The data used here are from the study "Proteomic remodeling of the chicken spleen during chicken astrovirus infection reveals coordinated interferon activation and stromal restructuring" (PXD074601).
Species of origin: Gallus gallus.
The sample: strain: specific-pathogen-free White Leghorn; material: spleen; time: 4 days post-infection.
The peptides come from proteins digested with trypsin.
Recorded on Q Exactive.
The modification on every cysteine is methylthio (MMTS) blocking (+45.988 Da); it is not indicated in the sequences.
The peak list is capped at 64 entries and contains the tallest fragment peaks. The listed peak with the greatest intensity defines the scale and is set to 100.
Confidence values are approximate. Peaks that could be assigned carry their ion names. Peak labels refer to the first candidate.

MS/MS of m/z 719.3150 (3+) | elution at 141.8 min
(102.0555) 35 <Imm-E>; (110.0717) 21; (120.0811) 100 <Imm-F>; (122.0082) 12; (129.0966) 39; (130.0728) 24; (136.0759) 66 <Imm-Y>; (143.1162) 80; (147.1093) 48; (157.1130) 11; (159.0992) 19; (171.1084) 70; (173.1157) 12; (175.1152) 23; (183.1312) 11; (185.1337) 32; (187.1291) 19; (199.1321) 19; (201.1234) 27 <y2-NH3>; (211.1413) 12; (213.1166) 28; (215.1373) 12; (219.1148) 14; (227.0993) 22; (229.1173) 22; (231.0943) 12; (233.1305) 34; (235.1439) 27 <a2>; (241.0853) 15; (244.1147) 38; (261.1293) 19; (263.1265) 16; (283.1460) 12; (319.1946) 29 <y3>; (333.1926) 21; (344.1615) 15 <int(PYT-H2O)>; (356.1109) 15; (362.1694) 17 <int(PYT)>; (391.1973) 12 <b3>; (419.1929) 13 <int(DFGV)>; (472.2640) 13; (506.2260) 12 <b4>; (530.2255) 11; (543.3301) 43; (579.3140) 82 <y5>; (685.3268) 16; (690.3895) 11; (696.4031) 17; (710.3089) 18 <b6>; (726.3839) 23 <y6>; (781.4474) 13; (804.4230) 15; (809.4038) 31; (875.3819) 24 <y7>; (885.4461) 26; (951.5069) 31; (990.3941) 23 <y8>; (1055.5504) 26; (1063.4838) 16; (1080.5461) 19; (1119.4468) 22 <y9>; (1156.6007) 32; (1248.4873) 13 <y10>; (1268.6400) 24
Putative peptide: YVQDFGVVEEDCFPYTAK - 99%
Modified residues: only the fixed ones
Elemental formula: C98H138N20O31S2
Calculated mass: 2154.9278 Da
Precursor mass error: -2.2 ppm
Explained intensity: 34%
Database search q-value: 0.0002
Taxon: Gallus gallus
Precursor neutral mass: 2154.923 Da
Order taken from the database: Y1-Q3, F5-G6, P14-Y15, T16-K18